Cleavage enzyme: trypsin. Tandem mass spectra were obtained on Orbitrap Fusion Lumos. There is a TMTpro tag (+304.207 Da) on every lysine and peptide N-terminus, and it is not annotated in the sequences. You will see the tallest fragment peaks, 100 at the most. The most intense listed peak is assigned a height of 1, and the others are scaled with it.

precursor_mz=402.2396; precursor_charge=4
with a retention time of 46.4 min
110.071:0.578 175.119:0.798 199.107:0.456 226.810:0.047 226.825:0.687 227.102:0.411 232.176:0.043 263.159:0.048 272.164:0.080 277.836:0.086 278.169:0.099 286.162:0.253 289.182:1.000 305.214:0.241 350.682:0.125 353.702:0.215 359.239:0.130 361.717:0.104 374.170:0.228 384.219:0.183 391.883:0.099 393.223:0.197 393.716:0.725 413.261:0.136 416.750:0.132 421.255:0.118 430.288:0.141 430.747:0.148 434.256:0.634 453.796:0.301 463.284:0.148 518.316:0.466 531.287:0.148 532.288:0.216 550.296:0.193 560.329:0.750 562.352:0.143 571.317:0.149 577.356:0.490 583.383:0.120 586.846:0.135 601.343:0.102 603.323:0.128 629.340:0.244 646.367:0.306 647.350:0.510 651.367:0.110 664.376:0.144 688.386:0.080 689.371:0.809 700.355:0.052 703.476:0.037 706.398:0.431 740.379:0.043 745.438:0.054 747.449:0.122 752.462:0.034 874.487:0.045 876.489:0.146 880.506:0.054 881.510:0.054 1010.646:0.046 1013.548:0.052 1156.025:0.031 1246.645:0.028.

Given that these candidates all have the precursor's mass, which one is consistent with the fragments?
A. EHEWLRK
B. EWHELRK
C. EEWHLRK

Answer: A (EHEWLRK).

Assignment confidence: 0.85
Ions assigned: 453.80 y4^2; 518.32 y5^2; 586.85 y6^2; 434.26 b1; 571.32 b2; 286.16 b2^2; 700.36 b3; 350.68 b3^2; 703.48 y3-17; 110.07 immonium H; 305.21 intact tag